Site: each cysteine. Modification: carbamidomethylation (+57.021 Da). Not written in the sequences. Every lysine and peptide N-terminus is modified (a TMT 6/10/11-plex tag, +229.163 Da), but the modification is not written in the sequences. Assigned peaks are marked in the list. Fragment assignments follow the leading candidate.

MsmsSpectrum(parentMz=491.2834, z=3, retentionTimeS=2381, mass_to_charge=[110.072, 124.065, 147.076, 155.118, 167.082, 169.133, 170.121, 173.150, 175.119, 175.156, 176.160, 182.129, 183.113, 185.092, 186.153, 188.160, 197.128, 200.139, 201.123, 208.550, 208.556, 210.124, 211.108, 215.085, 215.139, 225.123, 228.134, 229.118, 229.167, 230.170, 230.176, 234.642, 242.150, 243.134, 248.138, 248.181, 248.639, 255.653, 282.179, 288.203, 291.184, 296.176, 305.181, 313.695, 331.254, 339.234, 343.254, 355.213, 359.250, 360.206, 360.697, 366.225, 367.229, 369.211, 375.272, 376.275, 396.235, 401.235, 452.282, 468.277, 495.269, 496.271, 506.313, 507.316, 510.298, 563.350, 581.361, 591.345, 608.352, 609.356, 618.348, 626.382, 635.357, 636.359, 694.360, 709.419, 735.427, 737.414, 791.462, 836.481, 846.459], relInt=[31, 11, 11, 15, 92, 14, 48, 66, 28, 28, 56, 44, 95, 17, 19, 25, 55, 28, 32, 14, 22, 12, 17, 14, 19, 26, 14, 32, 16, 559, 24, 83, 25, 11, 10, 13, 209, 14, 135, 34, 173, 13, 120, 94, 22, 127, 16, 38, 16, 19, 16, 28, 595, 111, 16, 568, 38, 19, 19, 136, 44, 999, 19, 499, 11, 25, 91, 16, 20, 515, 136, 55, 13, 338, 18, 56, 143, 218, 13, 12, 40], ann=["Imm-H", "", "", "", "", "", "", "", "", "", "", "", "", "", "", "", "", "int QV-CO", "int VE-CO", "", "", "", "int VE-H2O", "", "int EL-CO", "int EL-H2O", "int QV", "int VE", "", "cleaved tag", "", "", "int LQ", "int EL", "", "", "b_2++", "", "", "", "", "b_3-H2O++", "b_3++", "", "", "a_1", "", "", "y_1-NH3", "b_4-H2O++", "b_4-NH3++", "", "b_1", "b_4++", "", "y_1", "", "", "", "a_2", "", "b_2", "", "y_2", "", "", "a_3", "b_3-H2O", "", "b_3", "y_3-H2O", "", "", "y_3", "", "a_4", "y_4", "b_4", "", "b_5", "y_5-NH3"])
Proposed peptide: HELQVEMK
Estimated confidence: high, 99%
Other possibilities: -
Formula: C59[13C]8H112N14[15N]2O18S
Calculated mass: 1470.8270 Da
Share of listed intensity explained: 77%
Bond coverage: 7 of 7
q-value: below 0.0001
From protein: Protein diaphanous homolog 1 (DIAPH1, O60610)
Protein's organism: Homo sapiens
Neutral mass: 1470.828 Da

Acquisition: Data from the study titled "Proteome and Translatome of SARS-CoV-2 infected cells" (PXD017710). The sample is from Homo sapiens. Human cells were infected with SARS-CoV-2 and their proteome and translatome were profiled at 2, 6, 10 and 24 hours after infection. Samples were multiplexed with TMT labelling, with a bridge channel of control sample, and the pooled multiplex was fractionated by high-pH reversed-phase chromatography. Conditions of this sample: run type: fraction series; material: cells; fraction: 3. The enzyme used for digestion was trypsin. Instrument and fragmentation method: Q Exactive HF, HCD.